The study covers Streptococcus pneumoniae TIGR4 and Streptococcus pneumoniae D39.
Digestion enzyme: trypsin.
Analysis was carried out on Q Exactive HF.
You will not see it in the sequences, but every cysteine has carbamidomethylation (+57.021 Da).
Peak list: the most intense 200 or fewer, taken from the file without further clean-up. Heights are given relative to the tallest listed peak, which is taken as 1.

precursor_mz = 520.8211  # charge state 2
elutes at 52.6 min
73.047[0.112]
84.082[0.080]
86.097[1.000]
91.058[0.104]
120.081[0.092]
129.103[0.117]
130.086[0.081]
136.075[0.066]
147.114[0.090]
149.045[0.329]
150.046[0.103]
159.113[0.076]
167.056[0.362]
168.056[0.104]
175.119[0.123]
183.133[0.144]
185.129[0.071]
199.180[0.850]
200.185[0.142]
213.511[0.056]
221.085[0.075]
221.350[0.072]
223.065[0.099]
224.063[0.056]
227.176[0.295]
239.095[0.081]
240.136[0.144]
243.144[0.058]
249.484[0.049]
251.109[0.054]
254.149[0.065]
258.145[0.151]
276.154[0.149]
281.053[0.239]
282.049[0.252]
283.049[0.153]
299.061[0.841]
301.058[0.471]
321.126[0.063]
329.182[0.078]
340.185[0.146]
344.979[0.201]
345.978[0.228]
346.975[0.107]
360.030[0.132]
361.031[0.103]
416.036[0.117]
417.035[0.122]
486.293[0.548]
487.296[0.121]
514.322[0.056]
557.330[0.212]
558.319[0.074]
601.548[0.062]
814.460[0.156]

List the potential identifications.
LLASVAPIEK
ID confidence: 99%

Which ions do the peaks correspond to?
ion	m/z
y1+	147.114
y2+	276.154
y4+	486.293
y5+	557.330
y8+	814.460
b2+	227.176
y1-H2O+	129.103
y1-NH3+	130.086
y2-H2O+	258.145
a2+	199.180
int ASVA	329.182
int PIE	340.185
imm(K-NH3)	84.082
imm(L/I)	86.097
a2+ isotope	200.185
y4+ isotope	487.296

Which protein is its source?
ATP-dependent DNA helicase (pcrA, A0A0H2ZN88, Streptococcus pneumoniae), residues 752 to 761.

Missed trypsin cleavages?
Missed cleavages: none.

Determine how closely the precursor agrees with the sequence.
That is an error of -0.1 ppm, since the calculated m/z is 520.8211.